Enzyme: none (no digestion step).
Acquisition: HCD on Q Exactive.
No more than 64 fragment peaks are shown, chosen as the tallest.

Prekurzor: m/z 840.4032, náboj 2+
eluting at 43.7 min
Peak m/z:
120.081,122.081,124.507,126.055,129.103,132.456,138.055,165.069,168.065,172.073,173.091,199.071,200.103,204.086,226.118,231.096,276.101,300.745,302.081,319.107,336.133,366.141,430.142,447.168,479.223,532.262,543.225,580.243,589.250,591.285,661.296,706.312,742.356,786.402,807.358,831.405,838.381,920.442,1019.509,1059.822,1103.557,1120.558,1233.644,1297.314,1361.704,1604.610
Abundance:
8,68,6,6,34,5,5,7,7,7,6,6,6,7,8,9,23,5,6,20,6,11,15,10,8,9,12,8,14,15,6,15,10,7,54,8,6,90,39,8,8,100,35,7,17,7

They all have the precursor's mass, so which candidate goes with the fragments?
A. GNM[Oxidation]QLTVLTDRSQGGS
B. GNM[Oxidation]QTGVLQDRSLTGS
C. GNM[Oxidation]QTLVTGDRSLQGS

Answer: A

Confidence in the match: confident
Ion assignments:
b(2) 172.073
internal M[Oxidation]Q 276.101
b(3)-17 302.081
b(3) 319.107
b(4)-17 430.142
b(4) 447.168
b(5)-17 543.225
y(6) 591.285
b(6) 661.296
y(7) 706.312
b(7)-18 742.356
y(8) 807.358
precursor-18^2+ 831.405
y(9) 920.442
y(10) 1019.509
y(11) 1120.558
y(12) 1233.644
y(13) 1361.704